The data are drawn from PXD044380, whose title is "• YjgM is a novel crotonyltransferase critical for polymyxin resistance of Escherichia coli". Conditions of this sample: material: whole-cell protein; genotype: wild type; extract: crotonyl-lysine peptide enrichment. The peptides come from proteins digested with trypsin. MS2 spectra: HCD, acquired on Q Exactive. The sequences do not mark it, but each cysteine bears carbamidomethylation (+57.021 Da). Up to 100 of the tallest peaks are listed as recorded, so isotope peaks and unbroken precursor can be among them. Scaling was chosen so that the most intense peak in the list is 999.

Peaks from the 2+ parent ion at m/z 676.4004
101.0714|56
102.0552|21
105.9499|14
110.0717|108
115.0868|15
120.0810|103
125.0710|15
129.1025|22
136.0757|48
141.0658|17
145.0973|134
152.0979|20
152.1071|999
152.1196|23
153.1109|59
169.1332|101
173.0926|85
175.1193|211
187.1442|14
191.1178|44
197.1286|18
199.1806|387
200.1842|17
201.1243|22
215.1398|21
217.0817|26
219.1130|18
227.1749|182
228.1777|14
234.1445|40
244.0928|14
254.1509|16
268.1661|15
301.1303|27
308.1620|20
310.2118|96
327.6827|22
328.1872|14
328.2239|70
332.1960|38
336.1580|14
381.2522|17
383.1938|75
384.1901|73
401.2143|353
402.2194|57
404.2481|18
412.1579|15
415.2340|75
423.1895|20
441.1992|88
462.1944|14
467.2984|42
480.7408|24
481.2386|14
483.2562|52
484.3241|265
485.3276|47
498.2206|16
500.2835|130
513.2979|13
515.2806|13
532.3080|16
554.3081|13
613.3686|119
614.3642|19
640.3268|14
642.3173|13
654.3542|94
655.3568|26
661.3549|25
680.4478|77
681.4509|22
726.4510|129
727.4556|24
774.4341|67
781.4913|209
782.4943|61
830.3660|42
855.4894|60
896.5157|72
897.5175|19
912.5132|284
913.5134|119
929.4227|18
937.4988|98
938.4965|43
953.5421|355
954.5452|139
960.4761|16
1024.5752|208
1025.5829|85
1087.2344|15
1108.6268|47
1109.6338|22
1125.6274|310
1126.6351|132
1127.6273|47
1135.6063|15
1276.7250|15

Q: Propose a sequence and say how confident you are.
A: LLTAGDTK[Crotonyl]PVLR [0.90]

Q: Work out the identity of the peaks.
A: 199.18 -> a2 | 953.54 -> y8 | 1125.63 -> y10 | 484.32 -> y4 | 175.12 -> y1 | 781.49 -> y6 | 1024.58 -> y9 | 227.17 -> b2 | 954.55 -> y8+i | 1126.64 -> y10+i | 310.21 -> b3-H2O | 654.35 -> b7-H2O | 1025.58 -> y9+i | 680.45 -> y5 | 896.52 -> y7 | 328.22 -> b3 | 782.49 -> y6+i | 485.33 -> y4+i | 467.30 -> y4-NH3 | 655.36 -> b7-H2O+i | 681.45 -> y5+i | 897.52 -> y7+i | 200.18 -> a2+i | 381.25 -> b4-H2O | 228.18 -> b2+i | 244.09 -> internal AGD | 554.31 -> y10-H2O^2

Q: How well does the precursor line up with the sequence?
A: Against the calculated m/z of 676.4008, the error is -0.6 ppm.

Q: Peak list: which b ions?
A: b2 and b3.